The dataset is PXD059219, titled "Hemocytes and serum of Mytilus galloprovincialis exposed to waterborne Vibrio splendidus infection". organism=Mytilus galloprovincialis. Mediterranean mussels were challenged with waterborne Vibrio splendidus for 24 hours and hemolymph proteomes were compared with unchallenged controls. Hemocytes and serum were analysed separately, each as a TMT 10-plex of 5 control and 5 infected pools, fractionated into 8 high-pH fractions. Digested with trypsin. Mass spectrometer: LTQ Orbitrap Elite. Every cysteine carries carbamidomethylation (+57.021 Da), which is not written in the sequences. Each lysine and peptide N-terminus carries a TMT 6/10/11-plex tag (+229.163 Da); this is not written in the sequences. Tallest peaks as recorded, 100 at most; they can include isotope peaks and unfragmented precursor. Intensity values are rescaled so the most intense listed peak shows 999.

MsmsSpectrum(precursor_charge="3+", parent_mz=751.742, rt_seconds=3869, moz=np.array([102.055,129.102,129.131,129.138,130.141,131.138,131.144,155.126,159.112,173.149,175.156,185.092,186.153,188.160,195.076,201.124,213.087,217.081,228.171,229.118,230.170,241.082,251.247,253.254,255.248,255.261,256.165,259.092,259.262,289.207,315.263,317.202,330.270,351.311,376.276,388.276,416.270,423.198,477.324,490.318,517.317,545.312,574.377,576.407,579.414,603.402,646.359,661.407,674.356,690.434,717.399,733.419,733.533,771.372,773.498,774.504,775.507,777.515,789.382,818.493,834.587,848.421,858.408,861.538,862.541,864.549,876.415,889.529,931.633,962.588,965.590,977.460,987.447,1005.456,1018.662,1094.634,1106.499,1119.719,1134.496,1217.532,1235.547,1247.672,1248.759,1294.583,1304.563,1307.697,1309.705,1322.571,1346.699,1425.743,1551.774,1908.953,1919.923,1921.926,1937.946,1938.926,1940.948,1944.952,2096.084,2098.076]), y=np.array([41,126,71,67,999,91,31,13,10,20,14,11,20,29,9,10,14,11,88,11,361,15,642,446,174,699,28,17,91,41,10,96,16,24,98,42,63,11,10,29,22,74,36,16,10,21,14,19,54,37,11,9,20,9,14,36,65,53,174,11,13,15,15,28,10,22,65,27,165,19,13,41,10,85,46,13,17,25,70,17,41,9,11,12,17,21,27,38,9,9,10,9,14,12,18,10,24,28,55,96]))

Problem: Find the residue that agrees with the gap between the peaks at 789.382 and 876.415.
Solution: That is a gap of 87.033, so it matches serine (S) (residue mass 87.032).

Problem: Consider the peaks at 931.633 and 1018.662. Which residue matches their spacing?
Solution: Subtraction gives 87.029, which matches the residue mass of serine (S) (87.032).

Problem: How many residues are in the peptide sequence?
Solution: Length: 14 residues.

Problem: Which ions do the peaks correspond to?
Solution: 102.055 [imm E], 129.131 [reporter ion], 129.138 [reporter ion], 130.141 [reporter ion], 131.138 [reporter ion], 131.144 [reporter ion], 230.170 [intact tag], 289.207 [a(1)], 317.202 [b(1)], 376.276 [y(1)], 388.276 [a(2)], 416.270 [b(2)], 517.317 [a(3)], 545.312 [b(3)], 646.359 [a(4)], 674.356 [b(4)], 733.533 [y(2)], 771.372 [b(5)-H2O], 789.382 [b(5)], 834.587 [y(3)], 848.421 [a(6)], 858.408 [b(6)-H2O], 876.415 [b(6)], 931.633 [y(4)], 977.460 [a(7)], 987.447 [b(7)-H2O], 1005.456 [b(7)], 1018.662 [y(5)], 1106.499 [a(8)], 1119.719 [y(6)], 1134.496 [b(8)], 1217.532 [b(9)-H2O], 1235.547 [b(9)], 1248.759 [y(7)], 1294.583 [a(10)], 1304.563 [b(10)-H2O], 1322.571 [b(10)]

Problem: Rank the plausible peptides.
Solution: SVEEDSEETSPTKK
Conf.: confident, 99%

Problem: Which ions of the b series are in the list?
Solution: b1, b2, b3, b4, b5, b6, b7, b8, b9 and b10.

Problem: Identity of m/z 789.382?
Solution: m/z 789.382 is b(5): the first 5 residues (SVEED), charge 1+.

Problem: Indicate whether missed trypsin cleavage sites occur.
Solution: Number missed: 1, directly after K13.

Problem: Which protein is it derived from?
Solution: Uncharacterized protein (AM593_06205, A0A3L5TQ24), residues 77 to 90; the same sequence is also encoded elsewhere (other genes: 2).